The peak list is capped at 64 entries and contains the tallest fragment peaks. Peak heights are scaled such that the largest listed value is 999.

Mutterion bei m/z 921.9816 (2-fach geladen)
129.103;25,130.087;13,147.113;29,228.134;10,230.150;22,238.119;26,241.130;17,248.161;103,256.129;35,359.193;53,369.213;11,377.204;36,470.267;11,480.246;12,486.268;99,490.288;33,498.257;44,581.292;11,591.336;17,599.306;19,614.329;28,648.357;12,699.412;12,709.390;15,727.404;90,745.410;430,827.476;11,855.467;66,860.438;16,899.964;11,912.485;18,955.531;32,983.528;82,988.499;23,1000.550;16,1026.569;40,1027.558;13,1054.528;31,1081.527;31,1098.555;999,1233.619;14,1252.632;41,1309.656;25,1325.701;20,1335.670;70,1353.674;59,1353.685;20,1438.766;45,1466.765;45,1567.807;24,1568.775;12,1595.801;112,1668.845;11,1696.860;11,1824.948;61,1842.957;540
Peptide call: TRIDQLQGADPGTLETK
Match probability: 99%
Not ruled out: none
Mods: none | Precursor error: +0.2 ppm | Explained intensity: 91% | Bond coverage: 13 of 16 | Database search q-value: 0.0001 | Species: Trichoplusia ni | Residues whose order the peaks leave open: T1-D4
Peak labels: y1 at 147.113, y2 at 248.161, y3 at 377.204, y4 at 490.288, y5 at 591.336, y6 at 648.357, y7 at 745.410, y8 at 860.438, y10 at 988.499, b4 at 486.268, b5 at 614.329, b6 at 727.404, b7 at 855.467, b8 at 912.485, b9 at 983.528, b10 at 1098.555, b12 at 1252.632, b13 at 1353.674, b14 at 1466.765, b15 at 1595.801, b16 at 1696.860, y1-H2O at 129.103, y1-NH3 at 130.087, y2-H2O at 230.150, y3-H2O at 359.193, y15-H2O at 1567.807, y15-NH3 at 1568.775, b2-NH3 at 241.130, b10-NH3 at 1081.527, b13-H2O at 1335.670, a6 at 699.412, a7 at 827.476, a9 at 955.531, a14 at 1438.766, p at 1842.957, internal PGT-H2O at 238.119, internal PGT at 256.129, internal PGTL at 369.213, internal PGTLE at 498.257, internal PGTLET at 599.306

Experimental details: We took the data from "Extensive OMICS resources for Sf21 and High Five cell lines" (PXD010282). Species in the dataset: Spodoptera frugiperda and Trichoplusia ni. Recorded for this sample: strain: High Five; material: cells; extract: tryptic peptides, high pH reversed-phase prefractionated; method: MaxQuant Andromeda peak list, HCD FTMS. Protease: trypsin. Fragment m/z values are singly charged equivalents where a charge could be assigned, and as recorded otherwise.